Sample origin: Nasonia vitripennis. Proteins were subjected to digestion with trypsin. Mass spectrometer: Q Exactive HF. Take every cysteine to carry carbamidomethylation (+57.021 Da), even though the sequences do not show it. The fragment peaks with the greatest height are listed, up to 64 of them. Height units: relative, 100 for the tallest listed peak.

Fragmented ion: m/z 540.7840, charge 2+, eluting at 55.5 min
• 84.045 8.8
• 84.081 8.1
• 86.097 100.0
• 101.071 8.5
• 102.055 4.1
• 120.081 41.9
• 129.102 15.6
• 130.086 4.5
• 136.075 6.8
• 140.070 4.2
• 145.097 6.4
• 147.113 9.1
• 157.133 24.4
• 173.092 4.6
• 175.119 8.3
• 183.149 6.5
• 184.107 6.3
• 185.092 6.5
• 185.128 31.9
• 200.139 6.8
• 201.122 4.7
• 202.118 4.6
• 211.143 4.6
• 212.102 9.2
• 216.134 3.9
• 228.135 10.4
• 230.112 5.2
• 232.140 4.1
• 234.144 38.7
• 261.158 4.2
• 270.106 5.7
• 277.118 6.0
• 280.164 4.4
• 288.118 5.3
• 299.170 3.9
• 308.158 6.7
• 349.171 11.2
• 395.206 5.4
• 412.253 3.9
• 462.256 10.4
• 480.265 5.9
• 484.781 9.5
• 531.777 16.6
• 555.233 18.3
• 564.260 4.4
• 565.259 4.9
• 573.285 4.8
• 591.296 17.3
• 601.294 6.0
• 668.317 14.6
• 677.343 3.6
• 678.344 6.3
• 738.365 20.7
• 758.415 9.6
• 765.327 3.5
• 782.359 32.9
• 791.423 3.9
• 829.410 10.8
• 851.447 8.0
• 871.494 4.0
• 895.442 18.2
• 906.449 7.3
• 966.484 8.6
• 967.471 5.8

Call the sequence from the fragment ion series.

In neutral form, the 2+ precursor at m/z 540.7840 has a mass of 1079.553 Da.

y series, read from the C-terminus, beginning at water plus a proton (19.018):
y1 147.113: +128.095 = K
y2 234.144: +87.031 = S
y3 349.171: +115.027 = D
y4 462.256: +113.085 = L/I
y5 591.296: +129.040 = E
y6 738.365: +147.069 = F
y7 851.447: +113.082 = L/I
From the final y ion to the whole peptide (MH+): 229.11 = possibly Q + T

These singly charged ions give only part of the sequence: <gap 229.11>LFELDSK. Leu and Ile weigh the same, so both are written L.

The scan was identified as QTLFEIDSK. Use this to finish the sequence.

The gap of 229.11 is QT, calculated 229.106.
The whole peptide comes to 1079.550 Da, against 1079.553 measured.

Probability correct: 99%
Interpreted peaks: 147.113 y1; 234.144 y2; 349.171 y3; 462.256 y4; 591.296 y5; 738.365 y6; 851.447 y7; 230.112 b2; 129.102 y1-H2O; 130.086 y1-NH3; 216.134 y2-H2O; 573.285 y5-H2O; 212.102 b2-H2O; 601.294 b5-H2O; 829.410 b7-H2O; 101.071 a1; 202.118 a2; 531.777 p-H2O(2+); 261.158 int. LF; 277.118 int. FE; 84.045 imm. E-H2O; 84.081 imm. K-NH3; 86.097 imm. L/I; 102.055 imm. E; 120.081 imm. F
Likely also present: IAINICYGR, charge 2, m/z 540.29; its peaks: 175.119 y1; 185.128 b2; 232.140 y2; 395.206 y3; 412.253 b4; 555.233 y4; 668.317 y5; 782.359 y6; 895.442 y7; 966.484 y8